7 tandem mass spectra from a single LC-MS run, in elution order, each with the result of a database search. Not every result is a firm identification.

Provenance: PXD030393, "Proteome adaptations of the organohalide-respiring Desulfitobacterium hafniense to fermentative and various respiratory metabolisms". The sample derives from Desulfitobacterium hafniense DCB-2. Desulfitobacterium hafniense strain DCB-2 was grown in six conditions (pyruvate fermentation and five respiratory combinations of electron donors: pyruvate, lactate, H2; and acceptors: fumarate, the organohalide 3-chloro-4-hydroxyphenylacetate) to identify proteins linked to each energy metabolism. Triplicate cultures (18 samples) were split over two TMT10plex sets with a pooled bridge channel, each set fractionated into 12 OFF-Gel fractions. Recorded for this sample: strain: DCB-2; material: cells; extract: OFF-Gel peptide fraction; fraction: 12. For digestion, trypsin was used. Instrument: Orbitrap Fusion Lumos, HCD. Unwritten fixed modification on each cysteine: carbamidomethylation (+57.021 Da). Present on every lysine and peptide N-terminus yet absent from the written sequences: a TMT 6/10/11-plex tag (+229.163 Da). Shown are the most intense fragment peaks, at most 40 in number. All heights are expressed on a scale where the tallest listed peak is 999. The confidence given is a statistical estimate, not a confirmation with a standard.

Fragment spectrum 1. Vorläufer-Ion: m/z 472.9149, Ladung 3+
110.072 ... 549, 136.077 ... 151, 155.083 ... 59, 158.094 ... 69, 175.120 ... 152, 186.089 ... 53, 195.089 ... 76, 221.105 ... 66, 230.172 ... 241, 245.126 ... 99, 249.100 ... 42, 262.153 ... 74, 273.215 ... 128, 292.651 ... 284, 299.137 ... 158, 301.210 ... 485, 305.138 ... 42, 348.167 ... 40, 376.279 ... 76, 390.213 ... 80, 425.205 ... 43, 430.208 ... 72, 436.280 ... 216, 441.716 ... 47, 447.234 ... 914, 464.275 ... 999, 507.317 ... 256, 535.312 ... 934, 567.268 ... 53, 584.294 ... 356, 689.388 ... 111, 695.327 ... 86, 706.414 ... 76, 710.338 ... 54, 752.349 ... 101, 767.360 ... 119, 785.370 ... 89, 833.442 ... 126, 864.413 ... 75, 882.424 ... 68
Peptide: no confident match

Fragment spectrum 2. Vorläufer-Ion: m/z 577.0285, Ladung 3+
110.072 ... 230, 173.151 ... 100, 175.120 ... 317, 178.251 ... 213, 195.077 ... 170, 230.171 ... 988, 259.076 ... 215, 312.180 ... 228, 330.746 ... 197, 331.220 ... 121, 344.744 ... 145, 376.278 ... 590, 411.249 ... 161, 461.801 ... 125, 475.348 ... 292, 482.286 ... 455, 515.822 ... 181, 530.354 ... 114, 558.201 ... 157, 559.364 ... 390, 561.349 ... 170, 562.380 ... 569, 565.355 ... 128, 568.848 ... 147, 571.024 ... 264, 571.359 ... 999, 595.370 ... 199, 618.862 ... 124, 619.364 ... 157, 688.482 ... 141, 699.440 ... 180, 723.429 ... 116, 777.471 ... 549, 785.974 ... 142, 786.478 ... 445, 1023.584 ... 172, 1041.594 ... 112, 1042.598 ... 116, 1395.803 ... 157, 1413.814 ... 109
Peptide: TKP[+15.9949]TQHSVK
P(correct): 70%
Runners-up: none close
Ions assigned:
110.072 ... 230 (immonium H), 173.151 ... 100 (?), 175.120 ... 317 (?), 178.251 ... 213 (?), 195.077 ... 170 (?), 230.171 ... 988 (cleaved tag), 259.076 ... 215 (?), 312.180 ... 228 (?), 330.746 ... 197 (?), 331.220 ... 121 (b1), 344.744 ... 145 (b2++), 376.278 ... 590 (y1), 411.249 ... 161 (?), 461.801 ... 125 (?), 475.348 ... 292 (y2), 482.286 ... 455 (?), 515.822 ... 181 (b5++), 530.354 ... 114 (?), 558.201 ... 157 (?), 559.364 ... 390 (?), 561.349 ... 170 (?), 562.380 ... 569 (y3), 565.355 ... 128 (?), 568.848 ... 147 (?), 571.024 ... 264 (precursor-H2O+++), 571.359 ... 999 (?), 595.370 ... 199 (?), 618.862 ... 124 (b7-H2O++), 619.364 ... 157 (b7-H2O++ 13C), 688.482 ... 141 (b2), 699.440 ... 180 (y4), 723.429 ... 116 (?), 777.471 ... 549 (?), 785.974 ... 142 (?), 786.478 ... 445 (?), 1023.584 ... 172 (y7-H2O), 1041.594 ... 112 (y7), 1042.598 ... 116 (y7 13C), 1395.803 ... 157 (?), 1413.814 ... 109 (?)

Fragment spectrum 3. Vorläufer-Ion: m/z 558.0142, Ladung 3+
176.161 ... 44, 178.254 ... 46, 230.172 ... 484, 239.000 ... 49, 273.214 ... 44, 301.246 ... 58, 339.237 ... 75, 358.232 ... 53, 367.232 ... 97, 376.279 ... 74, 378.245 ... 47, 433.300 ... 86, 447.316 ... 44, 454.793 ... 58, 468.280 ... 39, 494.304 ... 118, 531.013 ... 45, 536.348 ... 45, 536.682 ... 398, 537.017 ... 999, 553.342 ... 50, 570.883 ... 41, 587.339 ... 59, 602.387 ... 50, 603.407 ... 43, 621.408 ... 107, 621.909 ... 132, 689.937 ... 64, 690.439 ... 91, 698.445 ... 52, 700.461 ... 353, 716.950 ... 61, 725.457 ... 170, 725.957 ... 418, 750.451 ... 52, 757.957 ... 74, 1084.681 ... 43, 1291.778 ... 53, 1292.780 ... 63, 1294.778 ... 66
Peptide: HTM[+15.9949]KPGLGK
P(correct): 90%
Runners-up: HTMKP[+15.9949]GLGK (5%)
The site of the modification is ambiguous.
Ions assigned (best match):
176.161 ... 44 (?), 178.254 ... 46 (?), 230.172 ... 484 (cleaved tag), 239.000 ... 49 (?), 273.214 ... 44 (?), 301.246 ... 58 (?), 339.237 ... 75 (a1), 358.232 ... 53 (?), 367.232 ... 97 (b1), 376.279 ... 74 (y1), 378.245 ... 47 (?), 433.300 ... 86 (y2), 447.316 ... 44 (?), 454.793 ... 58 (?), 468.280 ... 39 (b2), 494.304 ... 118 (?), 531.013 ... 45 (?), 536.348 ... 45 (?), 536.682 ... 398 (precursor-CH4SO+++), 537.017 ... 999 (?), 553.342 ... 50 (?), 570.883 ... 41 (?), 587.339 ... 59 (?), 602.387 ... 50 (?), 603.407 ... 43 (y4), 621.408 ... 107 (?), 621.909 ... 132 (?), 689.937 ... 64 (?), 690.439 ... 91 (?), 698.445 ... 52 (?), 700.461 ... 353 (y5), 716.950 ... 61 (?), 725.457 ... 170 (?), 725.957 ... 418 (?), 750.451 ... 52 (?), 757.957 ... 74 (?), 1084.681 ... 43 (?), 1291.778 ... 53 (?), 1292.780 ... 63 (?), 1294.778 ... 66 (?)

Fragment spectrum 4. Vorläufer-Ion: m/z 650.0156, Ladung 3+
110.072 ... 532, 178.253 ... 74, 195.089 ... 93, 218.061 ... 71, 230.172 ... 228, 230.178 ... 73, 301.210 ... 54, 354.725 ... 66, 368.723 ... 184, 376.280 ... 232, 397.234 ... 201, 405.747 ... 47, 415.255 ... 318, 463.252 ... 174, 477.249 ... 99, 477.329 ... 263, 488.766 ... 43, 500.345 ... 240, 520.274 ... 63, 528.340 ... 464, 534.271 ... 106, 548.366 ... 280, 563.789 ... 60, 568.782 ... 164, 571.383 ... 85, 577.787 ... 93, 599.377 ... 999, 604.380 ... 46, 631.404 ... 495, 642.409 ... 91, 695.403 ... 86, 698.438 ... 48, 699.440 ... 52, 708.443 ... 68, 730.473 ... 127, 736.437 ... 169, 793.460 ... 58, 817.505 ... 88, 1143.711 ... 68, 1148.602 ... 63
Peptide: ANIAHGCNSVM[+15.9949]ATK
P(correct): 99%
Runners-up: none close
Ions assigned:
110.072 ... 532 (immonium H), 178.253 ... 74 (?), 195.089 ... 93 (int HG), 218.061 ... 71 (int GC), 230.172 ... 228 (cleaved tag), 230.178 ... 73 (?), 301.210 ... 54 (b1), 354.725 ... 66 (?), 368.723 ... 184 (b5++), 376.280 ... 232 (y1), 397.234 ... 201 (b6++), 405.747 ... 47 (?), 415.255 ... 318 (b2), 463.252 ... 174 (?), 477.249 ... 99 (b7++), 477.329 ... 263 (y2), 488.766 ... 43 (?), 500.345 ... 240 (a3), 520.274 ... 63 (?), 528.340 ... 464 (b3), 534.271 ... 106 (b8++), 548.366 ... 280 (y3), 563.789 ... 60 (?), 568.782 ... 164 (b9-H2O++), 571.383 ... 85 (a4), 577.787 ... 93 (b9++), 599.377 ... 999 (b4), 604.380 ... 46 (?), 631.404 ... 495 (y4-CH4SO), 642.409 ... 91 (?), 695.403 ... 86 (y4), 698.438 ... 48 (?), 699.440 ... 52 (?), 708.443 ... 68 (a5), 730.473 ... 127 (y5-CH4SO), 736.437 ... 169 (b5), 793.460 ... 58 (b6), 817.505 ... 88 (y6-CH4SO), 1143.711 ... 68 (?), 1148.602 ... 63 (y9-CH4SO)

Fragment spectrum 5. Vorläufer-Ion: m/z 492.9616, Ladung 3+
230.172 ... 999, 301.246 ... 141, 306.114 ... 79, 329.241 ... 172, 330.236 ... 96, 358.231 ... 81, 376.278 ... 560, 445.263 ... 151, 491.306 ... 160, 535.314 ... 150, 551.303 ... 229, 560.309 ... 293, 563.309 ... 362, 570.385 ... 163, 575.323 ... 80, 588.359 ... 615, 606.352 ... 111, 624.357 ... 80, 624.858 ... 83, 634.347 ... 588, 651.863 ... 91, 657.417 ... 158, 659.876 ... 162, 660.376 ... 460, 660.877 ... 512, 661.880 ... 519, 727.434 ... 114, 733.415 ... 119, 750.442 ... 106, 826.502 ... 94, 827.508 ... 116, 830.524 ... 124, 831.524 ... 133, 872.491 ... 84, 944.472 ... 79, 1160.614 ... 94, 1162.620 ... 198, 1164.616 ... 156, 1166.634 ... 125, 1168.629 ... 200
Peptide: VM[+31.9898]AAVRPDK
P(correct): 90%
Runners-up: none close
Ions assigned:
230.172 ... 999 (cleaved tag), 301.246 ... 141 (a1), 306.114 ... 79 (int M[+31.9898]AA), 329.241 ... 172 (b1), 330.236 ... 96 (?), 358.231 ... 81 (?), 376.278 ... 560 (y1), 445.263 ... 151 (b6++), 491.306 ... 160 (y2), 535.314 ... 150 (a3), 551.303 ... 229 (b8++), 560.309 ... 293 (?), 563.309 ... 362 (b3), 570.385 ... 163 (?), 575.323 ... 80 (?), 588.359 ... 615 (y3), 606.352 ... 111 (a4), 624.357 ... 80 (?), 624.858 ... 83 (?), 634.347 ... 588 (b4), 651.863 ... 91 (?), 657.417 ... 158 (?), 659.876 ... 162 (?), 660.376 ... 460 (?), 660.877 ... 512 (?), 661.880 ... 519 (?), 727.434 ... 114 (y4-NH3), 733.415 ... 119 (b5), 750.442 ... 106 (?), 826.502 ... 94 (y5-NH3), 827.508 ... 116 (?), 830.524 ... 124 (?), 831.524 ... 133 (?), 872.491 ... 84 (b6-NH3), 944.472 ... 79 (?), 1160.614 ... 94 (?), 1162.620 ... 198 (?), 1164.616 ... 156 (?), 1166.634 ... 125 (?), 1168.629 ... 200 (?)

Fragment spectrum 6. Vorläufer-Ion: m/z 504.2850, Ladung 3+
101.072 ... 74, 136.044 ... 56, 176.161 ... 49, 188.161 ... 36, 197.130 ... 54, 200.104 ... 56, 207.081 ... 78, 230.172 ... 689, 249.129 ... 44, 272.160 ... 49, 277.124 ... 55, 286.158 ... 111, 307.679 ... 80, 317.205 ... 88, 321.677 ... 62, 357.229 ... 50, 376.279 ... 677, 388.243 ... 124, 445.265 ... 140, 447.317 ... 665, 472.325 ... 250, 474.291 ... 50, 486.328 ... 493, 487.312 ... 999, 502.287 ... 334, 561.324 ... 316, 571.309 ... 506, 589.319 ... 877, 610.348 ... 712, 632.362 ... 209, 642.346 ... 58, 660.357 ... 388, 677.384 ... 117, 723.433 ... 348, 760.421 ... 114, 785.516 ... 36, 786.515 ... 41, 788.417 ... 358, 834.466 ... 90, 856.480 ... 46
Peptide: SAGGSAQLM[+31.9898]AK
P(correct): 90%
Runners-up: none close
Ions assigned:
101.072 ... 74 (immonium Q), 136.044 ... 56 (?), 176.161 ... 49 (?), 188.161 ... 36 (?), 197.130 ... 54 (?), 200.104 ... 56 (int AQ), 207.081 ... 78 (?), 230.172 ... 689 (cleaved tag), 249.129 ... 44 (int LM[+31.9898]-CO), 272.160 ... 49 (?), 277.124 ... 55 (int LM[+31.9898]), 286.158 ... 111 (?), 307.679 ... 80 (?), 317.205 ... 88 (b1), 321.677 ... 62 (?), 357.229 ... 50 (?), 376.279 ... 677 (y1), 388.243 ... 124 (b2), 445.265 ... 140 (b3), 447.317 ... 665 (y2), 472.325 ... 250 (?), 474.291 ... 50 (a4), 486.328 ... 493 (?), 487.312 ... 999 (?), 502.287 ... 334 (b4), 561.324 ... 316 (a5), 571.309 ... 506 (b5-H2O), 589.319 ... 877 (b5), 610.348 ... 712 (y3), 632.362 ... 209 (a6), 642.346 ... 58 (b6-H2O), 660.357 ... 388 (b6), 677.384 ... 117 (?), 723.433 ... 348 (y4), 760.421 ... 114 (a7), 785.516 ... 36 (?), 786.515 ... 41 (?), 788.417 ... 358 (b7), 834.466 ... 90 (y5-NH3), 856.480 ... 46 (?)

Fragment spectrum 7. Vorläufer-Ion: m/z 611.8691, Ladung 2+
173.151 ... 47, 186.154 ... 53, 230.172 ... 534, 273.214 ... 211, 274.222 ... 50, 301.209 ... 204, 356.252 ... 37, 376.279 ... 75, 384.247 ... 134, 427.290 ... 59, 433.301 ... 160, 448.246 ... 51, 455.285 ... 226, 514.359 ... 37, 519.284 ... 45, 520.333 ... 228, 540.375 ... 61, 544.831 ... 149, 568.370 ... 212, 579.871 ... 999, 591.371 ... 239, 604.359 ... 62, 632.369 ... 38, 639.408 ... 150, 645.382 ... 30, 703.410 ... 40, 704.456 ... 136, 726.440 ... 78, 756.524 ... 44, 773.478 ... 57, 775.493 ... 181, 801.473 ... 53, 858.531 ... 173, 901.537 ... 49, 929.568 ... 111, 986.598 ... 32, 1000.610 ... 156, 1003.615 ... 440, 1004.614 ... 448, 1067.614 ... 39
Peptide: AM[+15.9949]ALASGK
P(correct): 99%
Runners-up: none close
Ions assigned:
173.151 ... 47 (?), 186.154 ... 53 (?), 230.172 ... 534 (cleaved tag), 273.214 ... 211 (a1), 274.222 ... 50 (?), 301.209 ... 204 (b1), 356.252 ... 37 (?), 376.279 ... 75 (y1), 384.247 ... 134 (b2-CH4SO), 427.290 ... 59 (?), 433.301 ... 160 (y2), 448.246 ... 51 (b2), 455.285 ... 226 (b3-CH4SO), 514.359 ... 37 (?), 519.284 ... 45 (b3), 520.333 ... 228 (y3), 540.375 ... 61 (?), 544.831 ... 149 (?), 568.370 ... 212 (b4-CH4SO), 579.871 ... 999 (precursor-CH4SO++), 591.371 ... 239 (y4), 604.359 ... 62 (?), 632.369 ... 38 (b4), 639.408 ... 150 (b5-CH4SO), 645.382 ... 30 (?), 703.410 ... 40 (b5), 704.456 ... 136 (y5), 726.440 ... 78 (b6-CH4SO), 756.524 ... 44 (?), 773.478 ... 57 (?), 775.493 ... 181 (y6), 801.473 ... 53 (?), 858.531 ... 173 (y7-CH4SO), 901.537 ... 49 (?), 929.568 ... 111 (?), 986.598 ... 32 (?), 1000.610 ... 156 (?), 1003.615 ... 440 (?), 1004.614 ... 448 (?), 1067.614 ... 39 (?)